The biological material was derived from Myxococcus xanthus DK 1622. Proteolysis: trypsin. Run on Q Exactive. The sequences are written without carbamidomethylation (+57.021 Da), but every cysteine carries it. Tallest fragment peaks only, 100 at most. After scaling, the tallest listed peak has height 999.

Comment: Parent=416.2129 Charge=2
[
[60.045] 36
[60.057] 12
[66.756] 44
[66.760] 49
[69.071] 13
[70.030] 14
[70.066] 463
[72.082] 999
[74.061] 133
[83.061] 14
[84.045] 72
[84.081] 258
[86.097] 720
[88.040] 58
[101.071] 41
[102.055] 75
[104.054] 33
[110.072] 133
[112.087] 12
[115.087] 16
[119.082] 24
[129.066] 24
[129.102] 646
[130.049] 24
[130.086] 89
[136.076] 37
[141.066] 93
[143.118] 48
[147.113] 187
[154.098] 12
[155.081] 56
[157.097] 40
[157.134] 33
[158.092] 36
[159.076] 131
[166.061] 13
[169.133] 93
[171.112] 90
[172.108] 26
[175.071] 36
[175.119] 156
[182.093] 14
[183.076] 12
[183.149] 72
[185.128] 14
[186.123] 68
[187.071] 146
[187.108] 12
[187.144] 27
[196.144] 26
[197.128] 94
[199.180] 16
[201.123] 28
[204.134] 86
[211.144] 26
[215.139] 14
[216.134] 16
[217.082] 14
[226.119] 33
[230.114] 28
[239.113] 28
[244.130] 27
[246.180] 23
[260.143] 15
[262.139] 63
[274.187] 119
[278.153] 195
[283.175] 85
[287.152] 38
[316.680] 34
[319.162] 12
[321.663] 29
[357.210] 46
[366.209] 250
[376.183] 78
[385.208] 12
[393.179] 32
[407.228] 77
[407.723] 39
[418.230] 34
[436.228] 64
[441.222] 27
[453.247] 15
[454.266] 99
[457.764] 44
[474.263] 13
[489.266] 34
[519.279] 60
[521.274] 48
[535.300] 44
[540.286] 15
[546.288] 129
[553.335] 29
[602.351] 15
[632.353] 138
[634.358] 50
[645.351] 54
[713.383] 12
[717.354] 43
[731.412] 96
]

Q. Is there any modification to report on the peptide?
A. No, nothing to report.

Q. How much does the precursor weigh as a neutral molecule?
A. 830.411 Da, which is the difference m/z − 1.00728 multiplied by 2.

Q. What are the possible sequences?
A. GEVGIGDGK
Confidence in the match: near certain, 99%
Runners-up: n/a

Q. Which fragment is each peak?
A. 72.082 -> immonium V | 86.097 -> immonium L/I | 129.102 -> y1-H2O+ | 84.081 -> immonium K-NH3 | 147.113 -> y1+ | 187.071 -> b2+ | 159.076 -> a2+ | 546.288 -> y6+ | 130.086 -> y1-NH3+ | 204.134 -> y2+ | 376.183 -> y4+ | 102.055 -> immonium E | 84.045 -> immonium E-H2O | 186.123 -> y2-H2O+ | 88.040 -> immonium D | 645.351 -> y7+ | 489.266 -> y5+ | 319.162 -> y3+ | 187.108 -> y2-NH3+
Likely interfering peptide: VPLKDMK/2 at m/z 415.74, with 197.128 -> b2+ | 278.153 -> y2+ | 393.179 -> y3+ | 521.274 -> y4+ | 553.335 -> b5+ | 634.358 -> y5+ | 731.412 -> y6+